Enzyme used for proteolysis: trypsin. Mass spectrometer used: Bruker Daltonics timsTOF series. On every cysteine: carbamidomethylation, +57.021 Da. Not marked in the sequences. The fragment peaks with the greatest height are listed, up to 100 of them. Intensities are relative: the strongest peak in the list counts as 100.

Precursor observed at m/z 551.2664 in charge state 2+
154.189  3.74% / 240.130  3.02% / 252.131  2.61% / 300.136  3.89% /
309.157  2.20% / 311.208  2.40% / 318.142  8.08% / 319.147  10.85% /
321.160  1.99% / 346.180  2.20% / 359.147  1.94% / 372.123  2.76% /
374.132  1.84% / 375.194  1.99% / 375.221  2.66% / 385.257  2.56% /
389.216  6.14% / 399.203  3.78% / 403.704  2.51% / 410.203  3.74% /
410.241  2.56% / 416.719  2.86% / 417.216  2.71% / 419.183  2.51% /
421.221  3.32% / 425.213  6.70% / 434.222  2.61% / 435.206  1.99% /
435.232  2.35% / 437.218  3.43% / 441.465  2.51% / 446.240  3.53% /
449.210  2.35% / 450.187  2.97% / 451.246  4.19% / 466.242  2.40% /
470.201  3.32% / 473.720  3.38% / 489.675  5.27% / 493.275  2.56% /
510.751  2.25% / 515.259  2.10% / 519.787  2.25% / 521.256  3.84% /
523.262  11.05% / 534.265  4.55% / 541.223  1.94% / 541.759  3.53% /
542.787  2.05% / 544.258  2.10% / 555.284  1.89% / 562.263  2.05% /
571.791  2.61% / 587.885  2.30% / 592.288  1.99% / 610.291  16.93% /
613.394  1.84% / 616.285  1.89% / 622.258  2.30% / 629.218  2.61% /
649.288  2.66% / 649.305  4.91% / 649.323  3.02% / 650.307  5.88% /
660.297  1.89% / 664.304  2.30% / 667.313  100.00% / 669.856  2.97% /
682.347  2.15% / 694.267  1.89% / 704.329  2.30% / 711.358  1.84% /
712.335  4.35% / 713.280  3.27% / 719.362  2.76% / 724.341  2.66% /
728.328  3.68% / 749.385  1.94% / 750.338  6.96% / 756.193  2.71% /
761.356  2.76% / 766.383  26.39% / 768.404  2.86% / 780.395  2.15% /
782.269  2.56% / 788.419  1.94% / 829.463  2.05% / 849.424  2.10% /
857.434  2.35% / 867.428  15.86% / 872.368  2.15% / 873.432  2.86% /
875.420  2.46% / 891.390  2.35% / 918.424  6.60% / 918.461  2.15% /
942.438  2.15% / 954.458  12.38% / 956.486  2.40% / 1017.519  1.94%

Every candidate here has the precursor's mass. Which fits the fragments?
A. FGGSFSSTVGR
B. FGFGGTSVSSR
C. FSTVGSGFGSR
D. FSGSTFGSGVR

Option C.

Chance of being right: 99%
Ions assigned:
* 318.142 = b3-H2O+
* 417.216 = b4-H2O+
* 425.213 = y9-H2O++
* 434.222 = y9++
* 435.232 = b4+
* 449.210 = y4-NH3+
* 466.242 = y4+
* 523.262 = y5+
* 592.288 = y6-H2O+
* 610.291 = y6+
* 649.305 = y7-H2O+
* 667.313 = y7+
* 766.383 = y8+
* 849.424 = y9-H2O+
* 867.428 = y9+
* 954.458 = y10+